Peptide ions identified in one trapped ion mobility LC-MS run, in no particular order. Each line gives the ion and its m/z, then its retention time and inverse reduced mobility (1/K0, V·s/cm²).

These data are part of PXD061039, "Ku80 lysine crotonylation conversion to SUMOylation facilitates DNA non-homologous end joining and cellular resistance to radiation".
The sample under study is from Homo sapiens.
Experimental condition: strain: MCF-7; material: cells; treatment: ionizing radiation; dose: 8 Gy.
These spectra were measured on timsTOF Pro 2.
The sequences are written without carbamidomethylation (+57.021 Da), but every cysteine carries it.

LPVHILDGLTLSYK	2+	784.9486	62.7	1.081
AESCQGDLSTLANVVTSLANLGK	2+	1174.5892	86.4	1.323
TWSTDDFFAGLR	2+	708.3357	67.0	0.984
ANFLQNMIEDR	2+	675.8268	53.0	0.986
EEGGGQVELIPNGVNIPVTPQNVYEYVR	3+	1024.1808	78.8	1.056
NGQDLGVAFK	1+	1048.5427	22.4	1.183
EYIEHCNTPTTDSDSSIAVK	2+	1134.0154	19.0	1.217
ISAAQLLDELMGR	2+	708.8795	82.7	0.995
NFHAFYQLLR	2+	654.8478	45.1	0.983
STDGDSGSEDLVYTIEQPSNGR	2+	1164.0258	41.3	1.220
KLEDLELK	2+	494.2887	16.6	0.861
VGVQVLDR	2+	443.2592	18.0	0.805
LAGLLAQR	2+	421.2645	20.2	0.791
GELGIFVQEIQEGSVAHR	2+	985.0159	57.2	1.242
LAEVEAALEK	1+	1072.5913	23.8	1.193
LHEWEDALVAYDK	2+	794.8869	41.8	1.069
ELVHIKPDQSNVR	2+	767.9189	10.3	1.048
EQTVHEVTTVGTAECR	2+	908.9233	10.7	1.108
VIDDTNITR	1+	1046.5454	11.2	1.055
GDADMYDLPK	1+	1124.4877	24.7	1.227
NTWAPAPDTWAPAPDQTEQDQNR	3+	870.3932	45.2	0.953
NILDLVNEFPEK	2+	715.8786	70.6	1.007
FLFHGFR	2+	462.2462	29.5	0.837
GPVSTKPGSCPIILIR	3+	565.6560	34.2	0.836
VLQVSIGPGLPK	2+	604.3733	44.3	0.938
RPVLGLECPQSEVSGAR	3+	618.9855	25.7	0.816
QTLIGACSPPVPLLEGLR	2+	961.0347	75.9	1.195
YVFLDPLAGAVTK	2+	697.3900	66.7	0.998
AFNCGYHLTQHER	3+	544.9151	7.4	0.846
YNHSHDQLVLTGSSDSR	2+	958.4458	7.8	1.152
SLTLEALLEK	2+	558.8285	59.2	0.907
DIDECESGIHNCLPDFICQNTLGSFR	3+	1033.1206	70.8	1.053
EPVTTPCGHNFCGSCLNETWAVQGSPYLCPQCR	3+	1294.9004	54.2	1.127
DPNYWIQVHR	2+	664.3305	29.1	0.973
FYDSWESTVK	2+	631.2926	32.6	0.939
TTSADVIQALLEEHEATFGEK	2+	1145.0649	70.4	1.348
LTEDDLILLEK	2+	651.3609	53.3	0.978
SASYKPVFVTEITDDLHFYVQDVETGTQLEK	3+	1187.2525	80.6	1.137
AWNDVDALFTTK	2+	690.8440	57.9	0.987
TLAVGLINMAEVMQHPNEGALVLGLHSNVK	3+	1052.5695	77.8	1.253
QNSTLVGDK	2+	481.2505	0.4	0.823
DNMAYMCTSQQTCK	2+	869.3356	15.2	1.084
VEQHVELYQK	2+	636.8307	7.8	0.953
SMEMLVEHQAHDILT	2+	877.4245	46.6	1.153
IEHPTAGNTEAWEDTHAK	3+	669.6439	10.3	0.894
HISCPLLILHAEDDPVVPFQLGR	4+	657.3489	71.6	0.956
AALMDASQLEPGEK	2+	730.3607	31.6	1.016
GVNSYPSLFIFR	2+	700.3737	68.5	0.978
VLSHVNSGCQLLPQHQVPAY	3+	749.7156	35.0	0.904
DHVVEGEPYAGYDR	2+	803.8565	14.9	1.029
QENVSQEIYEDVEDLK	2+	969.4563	62.5	1.174
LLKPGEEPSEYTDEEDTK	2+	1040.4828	18.8	1.183
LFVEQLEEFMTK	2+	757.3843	79.1	1.055
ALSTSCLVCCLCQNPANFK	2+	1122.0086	55.2	1.247
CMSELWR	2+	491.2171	19.0	0.840
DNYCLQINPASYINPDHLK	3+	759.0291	60.7	0.904
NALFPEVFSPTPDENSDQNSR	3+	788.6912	60.8	0.910
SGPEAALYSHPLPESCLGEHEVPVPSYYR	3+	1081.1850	51.3	1.125
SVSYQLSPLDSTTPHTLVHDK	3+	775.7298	34.8	0.956
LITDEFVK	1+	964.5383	35.2	1.179
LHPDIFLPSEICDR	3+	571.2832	50.3	0.796
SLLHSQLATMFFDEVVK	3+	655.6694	77.2	0.876
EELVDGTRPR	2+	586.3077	6.6	0.924
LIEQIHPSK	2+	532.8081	8.1	0.885
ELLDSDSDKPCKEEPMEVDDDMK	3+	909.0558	29.7	0.985
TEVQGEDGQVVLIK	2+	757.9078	28.7	1.056
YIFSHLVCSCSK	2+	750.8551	29.3	1.062
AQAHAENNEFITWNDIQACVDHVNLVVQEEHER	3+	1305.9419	68.3	1.160